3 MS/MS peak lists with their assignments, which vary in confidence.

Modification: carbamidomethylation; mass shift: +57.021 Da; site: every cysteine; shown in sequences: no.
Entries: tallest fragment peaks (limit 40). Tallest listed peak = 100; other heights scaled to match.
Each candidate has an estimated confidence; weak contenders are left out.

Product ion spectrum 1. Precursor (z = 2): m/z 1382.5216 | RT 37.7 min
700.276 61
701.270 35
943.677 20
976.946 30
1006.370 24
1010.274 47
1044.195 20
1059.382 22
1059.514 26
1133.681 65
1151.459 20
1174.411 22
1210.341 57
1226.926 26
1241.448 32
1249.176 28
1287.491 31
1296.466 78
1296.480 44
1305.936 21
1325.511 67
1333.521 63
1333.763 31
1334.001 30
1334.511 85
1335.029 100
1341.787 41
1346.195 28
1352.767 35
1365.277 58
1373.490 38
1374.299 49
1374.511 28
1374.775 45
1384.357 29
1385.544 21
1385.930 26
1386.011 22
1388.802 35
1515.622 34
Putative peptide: ATPAEDDEDDDIDLFGS(+79.97)DNEEEDK (confidence 0.80) or anything else (confidence 0.20)
Neutral mass: 2763.029 Da
Annotation:
1296.466: y22^2
700.276: b7
1059.382: b10
1174.411: b11
1287.491: b12
1515.622: b14
1151.459: y10-H3PO4
1333.521: p-H3PO4^2
1373.490: p-H2O^2

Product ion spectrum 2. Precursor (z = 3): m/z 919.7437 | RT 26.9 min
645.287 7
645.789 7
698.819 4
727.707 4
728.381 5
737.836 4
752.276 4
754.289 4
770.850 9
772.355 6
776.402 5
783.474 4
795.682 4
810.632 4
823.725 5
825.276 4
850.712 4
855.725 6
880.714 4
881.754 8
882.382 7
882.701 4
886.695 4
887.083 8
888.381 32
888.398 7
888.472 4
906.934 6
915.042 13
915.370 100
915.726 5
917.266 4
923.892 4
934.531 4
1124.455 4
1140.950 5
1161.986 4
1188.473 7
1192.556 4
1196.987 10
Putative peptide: not identified
Neutral mass: 2756.209 Da

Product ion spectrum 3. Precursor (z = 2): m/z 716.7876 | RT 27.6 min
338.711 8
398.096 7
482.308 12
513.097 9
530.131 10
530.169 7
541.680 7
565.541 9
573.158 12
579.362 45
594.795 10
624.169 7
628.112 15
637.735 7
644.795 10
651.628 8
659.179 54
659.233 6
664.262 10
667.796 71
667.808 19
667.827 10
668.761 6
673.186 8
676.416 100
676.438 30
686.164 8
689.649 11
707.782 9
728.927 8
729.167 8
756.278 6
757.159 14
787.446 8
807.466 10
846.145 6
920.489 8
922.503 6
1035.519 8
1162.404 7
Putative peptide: DS(+79.97)DDDEPPPLPR (confidence 0.99)
Formula: C56H86N15O27P
Matched intensity: 60%
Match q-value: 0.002
Source protein: Membrane-associated progesterone receptor component 1 (PGRMC1, O00264)
Position in protein: 56-67
Neutral mass: 1431.561 Da
Annotation:
482.308: y4
579.362: y5
676.416: y6
338.711: y6^2
920.489: y8
1035.519: y9
628.112: b5
757.159: b6
787.446: y7-H2O
530.131: b5-H3PO4
659.179: b6-H3PO4
729.167: a6
667.796: p-H3PO4^2
707.782: p-H2O^2

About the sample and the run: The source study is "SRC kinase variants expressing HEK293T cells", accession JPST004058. Organism of origin: Homo sapiens. Recorded for this sample: strain: HEK293T; material: cell lysate; extract: TiO2 phosphopeptide enrichment. For digestion, trypsin was used.